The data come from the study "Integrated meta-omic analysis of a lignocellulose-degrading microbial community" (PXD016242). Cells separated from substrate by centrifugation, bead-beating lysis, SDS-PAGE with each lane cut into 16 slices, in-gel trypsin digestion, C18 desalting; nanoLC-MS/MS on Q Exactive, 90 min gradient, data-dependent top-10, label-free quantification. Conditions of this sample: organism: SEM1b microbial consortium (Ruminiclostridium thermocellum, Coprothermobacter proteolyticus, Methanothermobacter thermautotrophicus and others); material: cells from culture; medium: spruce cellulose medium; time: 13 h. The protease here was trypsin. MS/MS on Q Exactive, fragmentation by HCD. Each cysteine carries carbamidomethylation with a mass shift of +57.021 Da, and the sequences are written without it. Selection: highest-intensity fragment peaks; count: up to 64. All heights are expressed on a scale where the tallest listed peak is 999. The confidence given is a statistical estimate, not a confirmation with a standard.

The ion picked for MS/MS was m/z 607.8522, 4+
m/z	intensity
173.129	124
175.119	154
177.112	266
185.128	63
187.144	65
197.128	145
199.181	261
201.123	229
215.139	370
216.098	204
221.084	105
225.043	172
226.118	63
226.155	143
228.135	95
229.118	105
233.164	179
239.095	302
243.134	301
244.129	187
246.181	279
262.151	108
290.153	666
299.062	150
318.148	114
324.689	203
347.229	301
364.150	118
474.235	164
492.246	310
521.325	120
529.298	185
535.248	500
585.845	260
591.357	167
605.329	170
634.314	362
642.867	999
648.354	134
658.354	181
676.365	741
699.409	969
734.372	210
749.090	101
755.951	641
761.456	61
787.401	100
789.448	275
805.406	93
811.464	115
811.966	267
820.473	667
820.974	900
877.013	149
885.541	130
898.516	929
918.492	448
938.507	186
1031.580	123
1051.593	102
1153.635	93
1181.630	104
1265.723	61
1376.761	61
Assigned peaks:
y2 +VK 246.181
y3 +T 347.229
y8 885.541
y9 2+ +R 521.325
y10 2+ +E 585.845
y11 2+ +N 642.867
y12 2+ +L 699.409
y13 2+ +L 755.951
y14 2+ +E 820.473
y15 2+ +I 877.013
b2 +AI 185.128
b5 +KDT 529.298
b6 +F 676.365
b7 +I 789.448
b8 +E 918.492
b9 +L 1031.580
y14-H2O 2+ 811.464
y14-NH3 2+ 811.966
b6-H2O 658.354
a7 761.456
int. LS-CO 173.129
int. IT-CO 187.144
int. IT-H2O 197.128
int. LS 201.123
int. IT 215.139
int. SQ 216.098
int. LN 228.135
int. IE 243.134
int. KD 244.129
int. DTF 364.150
int. KDTF 492.246
y14 2+ 13C 820.974
Proposed peptide: AIKDTFIELLNERPLSQITVK
P(correct): 0.99
Formula: C110H186N28O33
Mass error: +2.5 ppm
Bond coverage: 12 of 20
Protein match: Regulatory protein TetR (Cthe_1478, A3DFH8)
Measured neutral mass: 2427.380 Da
Order taken from the database: A1-I2, K3-T5, P14-I18, V20-K21